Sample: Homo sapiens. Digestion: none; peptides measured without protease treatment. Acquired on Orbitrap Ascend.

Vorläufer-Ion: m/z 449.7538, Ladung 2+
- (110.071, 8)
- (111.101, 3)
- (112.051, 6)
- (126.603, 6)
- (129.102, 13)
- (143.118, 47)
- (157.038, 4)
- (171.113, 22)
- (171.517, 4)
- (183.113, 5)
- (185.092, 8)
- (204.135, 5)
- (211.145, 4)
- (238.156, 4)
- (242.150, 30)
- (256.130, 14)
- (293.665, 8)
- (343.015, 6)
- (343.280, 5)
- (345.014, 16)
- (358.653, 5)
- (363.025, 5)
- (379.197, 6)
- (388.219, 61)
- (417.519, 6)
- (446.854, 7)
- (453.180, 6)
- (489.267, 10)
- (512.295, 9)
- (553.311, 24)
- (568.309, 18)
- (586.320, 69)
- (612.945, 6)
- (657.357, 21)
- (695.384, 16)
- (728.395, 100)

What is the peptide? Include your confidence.
AVAAPTPSGK (high, 99%)

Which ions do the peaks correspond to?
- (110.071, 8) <?>
- (111.101, 3) <?>
- (112.051, 6) <?>
- (126.603, 6) <?>
- (129.102, 13) <y_1-H2O>
- (143.118, 47) <a_2>
- (157.038, 4) <?>
- (171.113, 22) <b_2>
- (171.517, 4) <?>
- (183.113, 5) <?>
- (185.092, 8) <PS internal>
- (204.135, 5) <y_2>
- (211.145, 4) <?>
- (238.156, 4) <?>
- (242.150, 30) <b_3>
- (256.130, 14) <?>
- (293.665, 8) <y_6 2+>
- (343.015, 6) <?>
- (343.280, 5) <?>
- (345.014, 16) <?>
- (358.653, 5) <?>
- (363.025, 5) <?>
- (379.197, 6) <?>
- (388.219, 61) <y_4>
- (417.519, 6) <?>
- (446.854, 7) <?>
- (453.180, 6) <?>
- (489.267, 10) <y_5>
- (512.295, 9) <?>
- (553.311, 24) <?>
- (568.309, 18) <y_6-H2O>
- (586.320, 69) <y_6>
- (612.945, 6) <?>
- (657.357, 21) <y_7>
- (695.384, 16) <?>
- (728.395, 100) <y_8>

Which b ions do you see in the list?
b2 and b3.